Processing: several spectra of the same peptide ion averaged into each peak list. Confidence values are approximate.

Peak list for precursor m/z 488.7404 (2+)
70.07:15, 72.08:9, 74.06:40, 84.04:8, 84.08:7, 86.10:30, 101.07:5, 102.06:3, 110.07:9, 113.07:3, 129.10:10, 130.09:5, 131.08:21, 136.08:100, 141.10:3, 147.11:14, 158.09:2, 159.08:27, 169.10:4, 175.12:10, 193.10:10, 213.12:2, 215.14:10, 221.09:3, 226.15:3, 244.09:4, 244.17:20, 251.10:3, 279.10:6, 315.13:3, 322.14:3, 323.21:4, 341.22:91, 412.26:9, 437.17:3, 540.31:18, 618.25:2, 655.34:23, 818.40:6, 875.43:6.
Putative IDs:
1. TGYDGAAPPK	almost certain, 99%
Modified residues: none
Share of listed intensity explained: 84%
Bond coverage: 8 of 9
Source protein: UPF0098 protein YbhB (ybhB, P12994)
Taxon: Escherichia coli
Order not shown by the fragments: G5-A6
Matched peaks: Imm-P 70.07, a(1) 74.06, Imm-K-NH3 84.08, y(1)-H2O 129.10, y(1)-NH3 130.09, a(2) 131.08, Imm-Y 136.08, internal AP-CO 141.10, y(1) 147.11, b(2) 159.08, internal AP 169.10, internal GY-CO 193.10, internal GY 221.09, y(2)-H2O 226.15, internal DGA 244.09, y(2) 244.17, internal YD-CO 251.10, internal YD 279.10, internal DGAA 315.13, b(3) 322.14, y(3)-H2O 323.21, y(3) 341.22, y(4) 412.26, b(4) 437.17, y(6) 540.31, b(7)-H2O 618.25, y(7) 655.34, y(8) 818.40, y(9) 875.43

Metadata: Organism(s): Escherichia coli. Fragmentation | HCD.